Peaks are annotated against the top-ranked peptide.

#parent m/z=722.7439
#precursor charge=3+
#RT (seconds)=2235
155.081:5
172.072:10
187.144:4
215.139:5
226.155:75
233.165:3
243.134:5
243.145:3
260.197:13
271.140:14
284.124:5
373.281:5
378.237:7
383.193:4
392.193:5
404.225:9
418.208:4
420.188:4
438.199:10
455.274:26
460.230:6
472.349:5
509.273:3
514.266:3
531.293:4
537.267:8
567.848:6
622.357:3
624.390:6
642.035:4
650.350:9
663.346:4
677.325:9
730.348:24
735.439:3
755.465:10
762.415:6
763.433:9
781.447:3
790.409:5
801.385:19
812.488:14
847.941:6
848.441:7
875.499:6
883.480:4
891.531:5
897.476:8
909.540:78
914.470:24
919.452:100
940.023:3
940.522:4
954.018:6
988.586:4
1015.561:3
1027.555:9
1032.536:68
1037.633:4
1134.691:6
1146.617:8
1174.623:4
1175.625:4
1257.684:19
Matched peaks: -
Interpretation: unassigned
Neutral mass: 2165.210 Da

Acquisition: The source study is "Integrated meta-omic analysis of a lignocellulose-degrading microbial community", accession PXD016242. Sample conditions: organism: SEM1b microbial consortium (Ruminiclostridium thermocellum, Coprothermobacter proteolyticus, Methanothermobacter thermautotrophicus and others); material: cells from culture; medium: spruce cellulose medium; time: 23 h. Enzymatic digestion was performed using trypsin. MS instrument: Q Exactive | fragmentation: HCD.